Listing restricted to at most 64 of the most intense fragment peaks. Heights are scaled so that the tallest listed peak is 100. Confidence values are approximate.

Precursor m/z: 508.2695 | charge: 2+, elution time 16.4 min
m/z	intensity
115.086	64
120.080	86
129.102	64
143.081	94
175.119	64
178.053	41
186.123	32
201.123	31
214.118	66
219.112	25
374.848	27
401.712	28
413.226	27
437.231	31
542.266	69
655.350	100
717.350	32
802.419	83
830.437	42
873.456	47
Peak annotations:
175.119,y1+
413.226,y3+
542.266,y4+
655.350,y5+
802.419,y6+
401.712,y6++
873.456,y7+
437.231,y7++
143.081,b2+
214.118,b3+
115.086,a2+
186.123,a3+
219.112,internal-AF
120.080,imm(F)
Likeliest peptide: AAAFLETHR
Conf.: firm
Modifications: none; Chemical formula: C45H70N14O13; Calculated monoisotopic mass: 1014.5247 Da; Bonds covered: 6 of 8

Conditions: The sample: material: biological traces on historical clothing; extract: SDS-PAGE single band, trypsin digest. The digest was prepared with trypsin. Acquired on Orbitrap Astral.